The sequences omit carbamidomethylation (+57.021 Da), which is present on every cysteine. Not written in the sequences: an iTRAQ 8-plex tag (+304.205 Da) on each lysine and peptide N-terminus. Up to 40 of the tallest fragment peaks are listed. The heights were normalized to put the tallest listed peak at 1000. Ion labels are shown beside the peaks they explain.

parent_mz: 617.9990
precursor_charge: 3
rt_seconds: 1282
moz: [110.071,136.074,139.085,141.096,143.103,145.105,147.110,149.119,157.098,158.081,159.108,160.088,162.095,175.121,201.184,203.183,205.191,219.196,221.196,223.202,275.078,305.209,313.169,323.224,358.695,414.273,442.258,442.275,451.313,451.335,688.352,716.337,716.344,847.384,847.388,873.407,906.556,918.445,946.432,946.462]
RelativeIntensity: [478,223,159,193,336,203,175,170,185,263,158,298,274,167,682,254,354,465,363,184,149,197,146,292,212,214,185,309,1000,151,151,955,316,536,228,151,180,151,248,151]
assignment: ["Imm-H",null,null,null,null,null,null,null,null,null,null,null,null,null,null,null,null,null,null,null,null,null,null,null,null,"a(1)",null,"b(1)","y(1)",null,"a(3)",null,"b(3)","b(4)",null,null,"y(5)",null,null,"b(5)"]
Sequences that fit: {"HCNMVLENVK": "good, 90%"}
Modified residues: only the fixed ones | Formula: C65[13C]14H134N22[15N]2O22S2 | Error: -11.0 ppm | Matched intensity: 29% | Protein match: Small nuclear ribonucleoprotein Sm D2 (SNRPD2, A0ABI8AJU5) | Location: 62-71 | Residues the ladder does not order: C2-N3, L6-V9

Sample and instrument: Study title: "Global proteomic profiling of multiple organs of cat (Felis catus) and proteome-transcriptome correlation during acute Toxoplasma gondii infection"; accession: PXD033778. The sample was taken from Felis catus. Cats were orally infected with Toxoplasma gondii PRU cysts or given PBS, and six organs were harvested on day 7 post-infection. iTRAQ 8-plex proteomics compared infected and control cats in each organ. The digesting enzyme was trypsin. Tandem mass spectra were obtained on TripleTOF 5600.